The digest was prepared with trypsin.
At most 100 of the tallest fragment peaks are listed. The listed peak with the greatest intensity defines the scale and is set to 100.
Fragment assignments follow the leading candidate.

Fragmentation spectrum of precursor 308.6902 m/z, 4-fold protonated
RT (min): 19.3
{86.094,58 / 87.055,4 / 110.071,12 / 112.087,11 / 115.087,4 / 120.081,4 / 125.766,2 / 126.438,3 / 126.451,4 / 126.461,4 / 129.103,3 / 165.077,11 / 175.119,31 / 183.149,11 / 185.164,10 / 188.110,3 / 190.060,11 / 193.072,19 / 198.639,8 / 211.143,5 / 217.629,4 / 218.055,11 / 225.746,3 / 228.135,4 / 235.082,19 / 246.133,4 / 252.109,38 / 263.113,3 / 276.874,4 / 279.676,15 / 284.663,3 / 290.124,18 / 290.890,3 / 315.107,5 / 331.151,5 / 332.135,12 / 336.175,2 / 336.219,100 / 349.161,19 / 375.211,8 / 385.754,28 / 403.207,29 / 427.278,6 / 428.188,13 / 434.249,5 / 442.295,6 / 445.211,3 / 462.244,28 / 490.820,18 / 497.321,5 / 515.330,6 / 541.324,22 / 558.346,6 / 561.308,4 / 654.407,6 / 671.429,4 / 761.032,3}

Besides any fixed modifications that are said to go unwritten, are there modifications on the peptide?
No, there is none to report.

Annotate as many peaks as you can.
y1 at 175.119, y4 at 558.346, y4^2+ at 279.676, y5 at 671.429, y5^2+ at 336.219, y6^2+ at 385.754, y7^2+ at 442.295, y8^2+ at 490.820, b2 at 252.109, b3 at 349.161, b4 at 462.244, b5 at 561.308, y3-NH3 at 427.278, y4-NH3 at 541.324, y5-NH3 at 654.407, b2-NH3 at 235.082, b3-H2O at 331.151, b3-NH3 at 332.135, a1 at 87.055, a4 at 434.249, int PL-CO at 183.149, int PL at 211.143, int LN at 228.135, int LNIR at 497.321, imm L/I at 86.094, imm H at 110.071, imm R-NH3 at 112.087

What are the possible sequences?
NHPLVLNIRR
Conf.: firm